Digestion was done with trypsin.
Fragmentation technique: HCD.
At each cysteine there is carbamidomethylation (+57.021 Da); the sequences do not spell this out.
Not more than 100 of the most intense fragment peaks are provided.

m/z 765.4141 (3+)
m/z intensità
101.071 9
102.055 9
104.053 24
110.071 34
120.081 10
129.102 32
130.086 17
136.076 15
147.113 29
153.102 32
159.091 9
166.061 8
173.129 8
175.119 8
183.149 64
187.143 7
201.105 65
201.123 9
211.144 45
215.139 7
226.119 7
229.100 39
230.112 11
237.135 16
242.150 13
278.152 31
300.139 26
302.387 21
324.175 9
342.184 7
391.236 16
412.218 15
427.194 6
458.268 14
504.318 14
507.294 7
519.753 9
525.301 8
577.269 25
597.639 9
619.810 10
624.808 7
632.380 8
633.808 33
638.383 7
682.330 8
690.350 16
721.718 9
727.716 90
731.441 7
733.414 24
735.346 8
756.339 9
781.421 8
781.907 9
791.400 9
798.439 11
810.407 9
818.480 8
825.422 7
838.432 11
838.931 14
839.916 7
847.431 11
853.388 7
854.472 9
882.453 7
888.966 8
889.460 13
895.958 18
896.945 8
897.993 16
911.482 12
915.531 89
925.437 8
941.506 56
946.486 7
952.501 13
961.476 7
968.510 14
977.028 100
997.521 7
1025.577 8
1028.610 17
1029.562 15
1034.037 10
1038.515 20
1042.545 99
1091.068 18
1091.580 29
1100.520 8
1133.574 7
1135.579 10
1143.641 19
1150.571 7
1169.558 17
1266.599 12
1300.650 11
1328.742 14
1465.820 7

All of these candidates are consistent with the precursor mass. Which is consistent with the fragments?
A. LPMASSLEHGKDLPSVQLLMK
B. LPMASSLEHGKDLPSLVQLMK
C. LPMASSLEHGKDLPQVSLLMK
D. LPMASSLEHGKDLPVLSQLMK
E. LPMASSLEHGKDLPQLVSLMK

A.

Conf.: confident
Peak labels:
imm(Q) 101.071
imm(E) 102.055
imm(M) 104.053
imm(H) 110.071
y1-H2O 129.102
y1-NH3 130.086
y1 147.113
internal SL-CO 173.129
a2 183.149
internal PM-CO 201.105
internal SL 201.123
b2 211.144
internal PM 229.100
internal QL 242.150
y2 278.152
internal PMA 300.139
b3-H2O 324.175
b3 342.184
y3 391.236
internal PSVQ 412.218
y8 2+ 458.268
y4 504.318
internal PSVQL 525.301
b12-H2O 2+ 624.808
y5 632.380
b12 2+ 633.808
internal PSVQLL 638.383
b13 2+ 690.350
y20 3+ 727.716
y6 731.441
y13 2+ 733.414
y7 818.480
y15 2+ 854.472
b17 2+ 895.958
y16 2+ 897.993
y8 915.531
y17 2+ 941.506
b18 2+ 952.501
y18-NH3 2+ 968.510
y18 2+ 977.028
y9 1028.610
y19-NH3 2+ 1034.037
y19 2+ 1042.545
y20 2+ 1091.068
y20 2+ M+1 1091.580
b11-H2O 1133.574
y10 1143.641
b12 1266.599
y12 1328.742
y13 1465.820